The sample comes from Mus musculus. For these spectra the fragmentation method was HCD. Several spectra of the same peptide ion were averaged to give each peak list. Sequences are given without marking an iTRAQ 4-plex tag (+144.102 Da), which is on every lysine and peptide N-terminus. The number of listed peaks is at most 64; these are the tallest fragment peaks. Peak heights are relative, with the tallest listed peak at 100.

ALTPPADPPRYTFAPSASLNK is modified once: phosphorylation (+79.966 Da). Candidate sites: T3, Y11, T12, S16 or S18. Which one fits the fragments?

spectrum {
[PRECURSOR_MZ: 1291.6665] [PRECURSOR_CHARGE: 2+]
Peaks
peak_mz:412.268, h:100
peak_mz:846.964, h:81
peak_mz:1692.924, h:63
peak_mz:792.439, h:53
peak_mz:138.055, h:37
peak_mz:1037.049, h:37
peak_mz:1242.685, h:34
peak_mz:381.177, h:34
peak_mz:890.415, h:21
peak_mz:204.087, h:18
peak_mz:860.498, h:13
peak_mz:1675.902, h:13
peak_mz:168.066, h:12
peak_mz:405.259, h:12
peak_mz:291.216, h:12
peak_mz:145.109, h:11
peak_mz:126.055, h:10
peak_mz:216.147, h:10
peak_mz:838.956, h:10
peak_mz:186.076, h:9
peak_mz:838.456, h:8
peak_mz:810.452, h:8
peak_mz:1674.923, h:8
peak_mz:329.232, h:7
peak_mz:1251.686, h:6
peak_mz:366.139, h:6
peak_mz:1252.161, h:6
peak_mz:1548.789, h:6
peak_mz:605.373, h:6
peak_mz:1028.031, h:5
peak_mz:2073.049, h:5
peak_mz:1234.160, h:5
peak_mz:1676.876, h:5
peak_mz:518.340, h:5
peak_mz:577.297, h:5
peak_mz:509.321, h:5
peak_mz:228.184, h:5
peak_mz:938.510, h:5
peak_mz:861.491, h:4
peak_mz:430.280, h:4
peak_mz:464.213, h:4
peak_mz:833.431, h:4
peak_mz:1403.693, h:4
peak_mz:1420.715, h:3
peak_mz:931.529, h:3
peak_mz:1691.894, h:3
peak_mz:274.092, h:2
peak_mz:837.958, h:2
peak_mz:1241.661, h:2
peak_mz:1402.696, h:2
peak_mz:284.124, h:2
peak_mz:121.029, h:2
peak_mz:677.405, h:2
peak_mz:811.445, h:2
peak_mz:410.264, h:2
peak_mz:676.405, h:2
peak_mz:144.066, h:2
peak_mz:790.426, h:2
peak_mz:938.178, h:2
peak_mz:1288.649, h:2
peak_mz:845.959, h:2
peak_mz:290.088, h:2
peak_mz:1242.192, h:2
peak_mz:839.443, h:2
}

Localization to T3 is in line with y14^2 at 846.964, y18^2 at 1037.049 and y14 at 1692.924; localization to Y11 is not. What is seen for y14^2 at 846.964, y18^2 at 1037.049 and y14 at 1692.924 fits T3 and does not fit T12. Compatible with y14^2 at 846.964, y18^2 at 1037.049 and y14 at 1692.924: T3. Not compatible: S16. Modification site T3, peptide ALT[Phospho]PPADPPRYTFAPSASLNK.

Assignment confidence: high, 99%
Assignments:
145.109 cleaved tag
216.147 b1
284.124 internal-PAD
291.216 y1
329.232 b2
381.177 internal-PPAD
405.259 y2
412.268 b3-98
509.321 b4-98
518.340 y3
605.373 y4
676.405 y5
677.405 b6-98
792.439 b7-98
837.958 y14-18^2
838.456 y14-17^2
838.956 y14-17^2 iso1
846.964 y14^2
860.498 y7
861.491 y7 iso1
890.415 b7
931.529 y8
1028.031 y18-18^2
1037.049 y18^2
1242.685 p-98^2
1403.693 b11
1674.923 y14-18
1675.902 y14-17
1692.924 y14